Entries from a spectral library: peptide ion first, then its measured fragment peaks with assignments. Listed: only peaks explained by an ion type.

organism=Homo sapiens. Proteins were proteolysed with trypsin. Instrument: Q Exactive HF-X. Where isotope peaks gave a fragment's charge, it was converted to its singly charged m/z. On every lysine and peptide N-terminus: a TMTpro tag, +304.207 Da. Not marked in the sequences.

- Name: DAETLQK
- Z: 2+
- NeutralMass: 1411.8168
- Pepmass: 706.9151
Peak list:
305.214; 6236 = intact tag
420.240; 8372 = b_1
451.320; 9999 = y_1
491.276; 1802 = b_2
562.349; 1530 = y_2-17
579.380; 3769 = y_2
592.323; 2050 = a_3
620.322; 5669 = b_3
692.461; 2613 = y_3
698.408; 1097 = prec-17^2
703.353; 2029 = b_4-18
721.369; 5914 = b_4
793.506; 933 = y_4
816.438; 1877 = b_5-18
834.455; 2064 = b_5
962.503; 929 = b_6
Posterior probability: 99%

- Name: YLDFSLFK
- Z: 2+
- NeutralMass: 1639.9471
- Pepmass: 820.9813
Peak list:
120.081; 1163 = immonium F
136.076; 608 = immonium Y
305.214; 4269 = intact tag
332.124; 317 = int DFS-18
350.134; 380 = int DFS
440.283; 4494 = a_1
451.320; 6212 = y_1
463.218; 345 = int LDFS
468.278; 8637 = b_1
553.368; 602 = a_2
581.363; 2852 = b_2
598.389; 5277 = y_2
696.390; 9999 = b_3
711.473; 2742 = y_3
798.506; 2615 = y_4
815.464; 1271 = a_4
843.458; 3405 = b_4
902.496; 835 = a_5
912.479; 2020 = b_5-18
930.490; 5494 = b_5
945.574; 3399 = y_5
1015.577; 1323 = a_6
1025.564; 2032 = b_6-18
1043.575; 2531 = b_6
1060.601; 1506 = y_6
1162.648; 693 = a_7
1173.685; 1259 = y_7
1190.643; 1608 = b_7
1640.956; 3009 = prec
Posterior probability: 99%

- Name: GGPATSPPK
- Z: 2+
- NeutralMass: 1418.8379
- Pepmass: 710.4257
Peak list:
185.092; 191 = int SP
195.113; 159 = int PP
305.214; 1171 = intact tag
362.236; 1394 = b_1
391.262; 228 = a_2
419.258; 1465 = b_2
451.320; 2851 = y_1
548.373; 2236 = y_2
559.353; 733 = a_4
587.348; 1432 = b_4
627.417; 277 = y_3-18
645.426; 9999 = y_3
660.402; 370 = a_5
670.385; 465 = b_5-18
688.396; 2198 = b_5
732.458; 1725 = y_4
747.433; 831 = a_6
757.417; 1542 = b_6-18
775.428; 2773 = b_6
833.506; 565 = y_5
854.469; 155 = b_7-18
1001.598; 665 = y_7
1058.621; 516 = y_8
1419.848; 4648 = prec
Posterior probability: 99%

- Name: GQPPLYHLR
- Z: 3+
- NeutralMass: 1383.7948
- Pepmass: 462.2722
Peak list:
110.072; 2746 = immonium H
112.087; 125 = immonium R-17
136.076; 1155 = immonium Y
158.093; 329 = y_1-17
175.119; 2861 = y_1
183.149; 812 = int PL-28
195.113; 165 = int PP
211.144; 539 = int PL
213.135; 583 = y_3^2
223.156; 422 = int HL-28
251.151; 789 = int HL
271.176; 256 = y_2-17
273.135; 457 = int YH-28
288.203; 807 = y_2
301.130; 1445 = int YH
305.214; 1030 = intact tag
308.198; 155 = int PPL
334.240; 194 = a_1
362.236; 3952 = b_1
374.207; 233 = int PLY
408.236; 1034 = y_3-17
414.214; 1058 = int LYH
425.262; 1548 = y_3
473.269; 1460 = b_2-17
490.296; 9999 = b_2
511.267; 457 = int PLYH
571.299; 450 = y_4-17
587.348; 356 = b_3
588.326; 3767 = y_4
608.322; 126 = int PPLYH
624.351; 400 = int PLYHL
684.383; 232 = y_5-17
701.410; 2425 = y_5
780.454; 169 = b_5-17
781.436; 641 = y_6-17
798.463; 6161 = y_6
878.489; 130 = y_7-17
895.516; 1456 = y_7
Posterior probability: 99%